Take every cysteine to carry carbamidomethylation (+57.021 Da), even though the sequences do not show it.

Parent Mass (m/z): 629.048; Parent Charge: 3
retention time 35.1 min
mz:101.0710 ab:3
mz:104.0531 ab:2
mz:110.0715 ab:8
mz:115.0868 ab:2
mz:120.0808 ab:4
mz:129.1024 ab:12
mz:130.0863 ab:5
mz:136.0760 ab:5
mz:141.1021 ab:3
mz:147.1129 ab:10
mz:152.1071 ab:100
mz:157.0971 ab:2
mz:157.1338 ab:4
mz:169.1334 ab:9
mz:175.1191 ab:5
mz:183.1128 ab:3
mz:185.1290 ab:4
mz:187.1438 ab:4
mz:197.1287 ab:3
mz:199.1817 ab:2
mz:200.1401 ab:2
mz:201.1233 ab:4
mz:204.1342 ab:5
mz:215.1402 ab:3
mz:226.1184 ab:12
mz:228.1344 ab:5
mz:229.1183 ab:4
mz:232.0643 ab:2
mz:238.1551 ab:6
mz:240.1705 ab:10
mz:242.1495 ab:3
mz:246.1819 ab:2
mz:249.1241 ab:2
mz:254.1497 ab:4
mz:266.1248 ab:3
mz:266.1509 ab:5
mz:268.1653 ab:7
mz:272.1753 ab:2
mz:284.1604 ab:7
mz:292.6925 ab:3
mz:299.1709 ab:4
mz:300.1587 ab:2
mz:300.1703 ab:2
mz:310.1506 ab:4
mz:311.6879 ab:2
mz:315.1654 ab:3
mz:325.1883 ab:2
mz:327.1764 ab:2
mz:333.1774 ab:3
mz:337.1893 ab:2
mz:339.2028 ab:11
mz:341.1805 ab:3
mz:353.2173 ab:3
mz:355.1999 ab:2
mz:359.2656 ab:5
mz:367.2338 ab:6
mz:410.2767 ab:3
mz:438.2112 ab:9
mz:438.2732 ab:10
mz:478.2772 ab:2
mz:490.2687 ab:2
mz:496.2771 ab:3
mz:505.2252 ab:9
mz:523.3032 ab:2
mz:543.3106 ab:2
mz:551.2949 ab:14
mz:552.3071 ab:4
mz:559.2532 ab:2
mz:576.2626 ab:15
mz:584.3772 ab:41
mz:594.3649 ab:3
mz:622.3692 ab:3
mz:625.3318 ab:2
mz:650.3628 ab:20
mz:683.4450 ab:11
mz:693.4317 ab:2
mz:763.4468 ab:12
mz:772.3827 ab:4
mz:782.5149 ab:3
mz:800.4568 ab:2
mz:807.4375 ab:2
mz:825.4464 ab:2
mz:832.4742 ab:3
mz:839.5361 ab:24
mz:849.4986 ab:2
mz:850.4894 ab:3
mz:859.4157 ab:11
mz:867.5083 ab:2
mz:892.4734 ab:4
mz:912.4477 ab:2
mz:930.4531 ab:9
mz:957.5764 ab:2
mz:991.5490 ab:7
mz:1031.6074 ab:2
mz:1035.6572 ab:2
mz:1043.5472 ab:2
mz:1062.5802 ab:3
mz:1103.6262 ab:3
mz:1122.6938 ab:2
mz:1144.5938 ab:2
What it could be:
* TAHQLVLSK[+68.0262]GVVPQLVK (prob. 0.99)
Matched intensity: 38% | Bond coverage: 13 of 16 | Protein's organism: Escherichia coli | Stretches of unproven order: T1-H3, P13-Q14
Labelled peaks: 101.0710 imm. Q, 110.0715 imm. H, 129.1024 y1-H2O, 130.0863 y1-NH3, 147.1129 y1, 246.1819 y2, 292.6925 y5 2+, 310.1506 b3, 325.1883 VPQ internal, 339.2028 PQL internal, 341.1805 SK[+68.0262]G internal, 353.2173 K[+68.0262]GV internal, 359.2656 y3, 438.2112 b4, 438.2732 VPQL internal, 478.2772 HQLV internal, 523.3032 a5, 543.3106 b10-H2O 2+, 551.2949 b5, 584.3772 y5, 622.3692 a6, 650.3628 b6, 683.4450 y6, 763.4468 b7, 782.5149 y7, 832.4742 b8-H2O, 839.5361 y8, 1035.6572 y9, 1103.6262 b10, 1122.6938 y10

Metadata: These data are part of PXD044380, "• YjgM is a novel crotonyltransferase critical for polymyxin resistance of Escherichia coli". Source species: Escherichia coli. Recorded for this sample: material: whole-cell protein; genotype: wild type; extract: crotonyl-lysine peptide enrichment. The proteins were cleaved with trypsin. The measurements used Q Exactive as the mass spectrometer and HCD for fragmentation.